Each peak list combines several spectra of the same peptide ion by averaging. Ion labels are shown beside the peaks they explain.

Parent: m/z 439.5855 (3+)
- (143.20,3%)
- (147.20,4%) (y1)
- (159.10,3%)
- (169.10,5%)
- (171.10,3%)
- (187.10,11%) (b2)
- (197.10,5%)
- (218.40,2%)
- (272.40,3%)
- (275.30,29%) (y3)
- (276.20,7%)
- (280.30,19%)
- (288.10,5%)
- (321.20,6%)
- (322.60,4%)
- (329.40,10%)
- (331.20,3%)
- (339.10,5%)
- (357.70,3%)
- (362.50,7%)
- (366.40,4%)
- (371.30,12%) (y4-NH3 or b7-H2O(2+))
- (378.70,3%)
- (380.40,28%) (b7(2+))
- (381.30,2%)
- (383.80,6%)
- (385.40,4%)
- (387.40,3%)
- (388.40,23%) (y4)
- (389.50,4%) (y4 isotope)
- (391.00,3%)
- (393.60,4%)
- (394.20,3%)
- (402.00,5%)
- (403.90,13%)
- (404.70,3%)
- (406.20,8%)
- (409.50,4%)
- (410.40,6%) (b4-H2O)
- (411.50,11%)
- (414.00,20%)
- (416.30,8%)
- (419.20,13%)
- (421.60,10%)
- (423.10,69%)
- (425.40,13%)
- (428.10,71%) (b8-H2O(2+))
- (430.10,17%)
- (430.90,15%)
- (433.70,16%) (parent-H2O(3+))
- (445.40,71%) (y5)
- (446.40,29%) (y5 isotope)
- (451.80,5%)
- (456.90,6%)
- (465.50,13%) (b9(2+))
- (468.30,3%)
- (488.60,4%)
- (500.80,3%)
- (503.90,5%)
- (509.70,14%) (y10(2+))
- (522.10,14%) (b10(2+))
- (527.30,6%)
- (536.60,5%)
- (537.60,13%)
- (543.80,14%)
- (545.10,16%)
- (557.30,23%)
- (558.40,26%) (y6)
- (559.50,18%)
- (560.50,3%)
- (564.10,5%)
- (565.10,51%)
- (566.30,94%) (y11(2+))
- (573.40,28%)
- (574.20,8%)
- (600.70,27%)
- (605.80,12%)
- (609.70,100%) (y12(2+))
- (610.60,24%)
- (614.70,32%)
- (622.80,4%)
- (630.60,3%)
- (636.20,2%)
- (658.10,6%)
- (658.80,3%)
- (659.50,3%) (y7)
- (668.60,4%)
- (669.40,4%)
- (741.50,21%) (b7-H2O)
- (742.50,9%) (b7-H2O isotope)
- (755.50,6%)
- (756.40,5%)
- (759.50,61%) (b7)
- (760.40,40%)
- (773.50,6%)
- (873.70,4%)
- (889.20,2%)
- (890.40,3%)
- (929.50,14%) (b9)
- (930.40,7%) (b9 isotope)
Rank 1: VSLKDDTLGIGAK, very high, 99%
Mods: none
Calculated mass: 1315.7347 Da
Share of listed intensity explained: 48%

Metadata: Sample: Schizosaccharomyces pombe. Fragmentation was carried out by CID. Fragment masses are of low resolution, good to about 0.5 m/z.